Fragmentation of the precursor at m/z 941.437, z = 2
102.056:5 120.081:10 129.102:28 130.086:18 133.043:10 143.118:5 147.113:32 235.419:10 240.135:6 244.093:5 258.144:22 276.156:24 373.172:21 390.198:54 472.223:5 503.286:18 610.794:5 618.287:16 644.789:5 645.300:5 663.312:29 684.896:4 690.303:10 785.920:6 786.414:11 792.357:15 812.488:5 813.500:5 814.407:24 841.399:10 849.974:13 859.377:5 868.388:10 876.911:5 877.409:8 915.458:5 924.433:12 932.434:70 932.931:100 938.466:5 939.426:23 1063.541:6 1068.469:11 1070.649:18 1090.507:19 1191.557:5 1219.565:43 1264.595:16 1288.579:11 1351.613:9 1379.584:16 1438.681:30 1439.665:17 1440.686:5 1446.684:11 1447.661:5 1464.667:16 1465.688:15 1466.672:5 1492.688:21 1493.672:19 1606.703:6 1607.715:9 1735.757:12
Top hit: EASRSSPVEFEC(cam)INEK (99%)
Calculated monoisotopic mass: 1880.8574 Da; Intensity explained: 75%; Backbone bonds with an ion: 12 of 15; Organism: Homo sapiens
Annotation: {"147.113": "y1", "276.156": "y2", "390.198": "y3", "503.286": "y4", "663.312": "y5", "792.357": "y6", "939.426": "y7", "1068.469": "y8", "1264.595": "y10", "1351.613": "y11", "841.399": "y14^2+", "876.911": "y15^2+", "618.287": "b6", "814.407": "b8", "472.223": "b9^2+", "1090.507": "b10", "1219.565": "b11", "1379.584": "b12", "690.303": "b12^2+", "1492.688": "b13", "1606.703": "b14", "1735.757": "b15", "868.388": "b15^2+", "129.102": "y1-18", "130.086": "y1-17", "258.144": "y2-18", "373.172": "y3-17", "645.300": "y5-18", "859.377": "b15-18^2+", "102.056": "a1", "786.414": "a8", "932.434": "parent-18^2+", "932.931": "parent-17^2+", "244.093": "internal NE", "120.081": "imm F", "133.043": "imm C(cam)", "877.409": "y15^2+ isotope", "1607.715": "b14 isotope"}

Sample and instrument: The specimen is from Homo sapiens. The peptides result from digestion with trypsin. Fragmented using HCD.